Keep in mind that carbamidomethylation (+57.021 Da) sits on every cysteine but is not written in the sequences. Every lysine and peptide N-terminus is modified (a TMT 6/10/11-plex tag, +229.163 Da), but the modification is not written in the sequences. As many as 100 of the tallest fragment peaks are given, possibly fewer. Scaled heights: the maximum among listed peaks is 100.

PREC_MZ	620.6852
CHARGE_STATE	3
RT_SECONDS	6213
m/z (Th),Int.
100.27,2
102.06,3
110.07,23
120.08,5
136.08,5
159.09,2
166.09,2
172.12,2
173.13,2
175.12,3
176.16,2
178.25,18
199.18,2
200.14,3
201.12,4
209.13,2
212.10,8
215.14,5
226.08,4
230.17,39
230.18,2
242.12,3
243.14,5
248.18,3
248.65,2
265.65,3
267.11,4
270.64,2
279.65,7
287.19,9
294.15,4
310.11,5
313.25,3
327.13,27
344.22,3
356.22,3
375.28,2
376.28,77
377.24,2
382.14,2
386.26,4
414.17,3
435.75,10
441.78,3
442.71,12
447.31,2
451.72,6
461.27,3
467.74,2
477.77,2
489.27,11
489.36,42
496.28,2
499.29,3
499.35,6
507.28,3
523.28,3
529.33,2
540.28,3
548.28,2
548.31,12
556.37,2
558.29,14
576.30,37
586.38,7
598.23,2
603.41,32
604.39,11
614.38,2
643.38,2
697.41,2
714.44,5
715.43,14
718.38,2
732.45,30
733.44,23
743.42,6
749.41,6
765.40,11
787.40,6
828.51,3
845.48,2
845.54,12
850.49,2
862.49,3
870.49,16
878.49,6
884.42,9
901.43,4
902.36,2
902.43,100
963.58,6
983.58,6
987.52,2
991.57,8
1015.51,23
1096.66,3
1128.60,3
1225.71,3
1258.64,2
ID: GW[Oxidation]SPNDLLENLK, 0.90
Modifications: oxidation on W2; Chemical formula: C78[13C]8H136N18[15N]2O25; Monoisotopic mass: 1859.0195 Da; Mass error: +7.7 ppm; Explained intensity: 62%; Cleavages seen: 10 of 11; Precursor neutral mass: 1859.034 Da; Order taken from the database: P4-N5
Annotation:
| m/z | ion |
|---|---|
| 902.43 | b6+ |
| 376.28 | y1+ |
| 489.36 | y2+ |
| 230.17 | tag ion |
| 576.30 | b3+ |
| 603.41 | y3+ |
| 732.45 | y4+ |
| 327.13 | internal PND |
| 1015.51 | b7+ |
| 715.43 | y4-NH3+ |
| 558.29 | b3-H2O+ |
| 845.54 | y5+ |
| 548.31 | a3+ |
| 489.27 | b2+ |
| 884.42 | b6-H2O+ |
| 287.19 | b1+ |
| 212.10 | internal PN |
| 586.38 | y3-NH3+ |
| 787.40 | b5+ |
| 714.44 | y4-H2O+ |
| 243.14 | internal LE |
| 215.14 | internal LE-CO |
| 102.06 | imm. E |
| 414.17 | internal SPND |
| 828.51 | y5-NH3+ |
| 461.27 | a2+ |
| 1128.60 | b8+ |
| 159.09 | imm. W |
| 987.52 | a7+ |

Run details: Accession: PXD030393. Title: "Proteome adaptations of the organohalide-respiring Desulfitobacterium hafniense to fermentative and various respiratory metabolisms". organism=Desulfitobacterium hafniense DCB-2. Conditions of this sample: strain: DCB-2; material: cells; extract: OFF-Gel peptide fraction; fraction: 02. Protease used: trypsin. Fragment spectra were generated by HCD and measured on Orbitrap Fusion Lumos.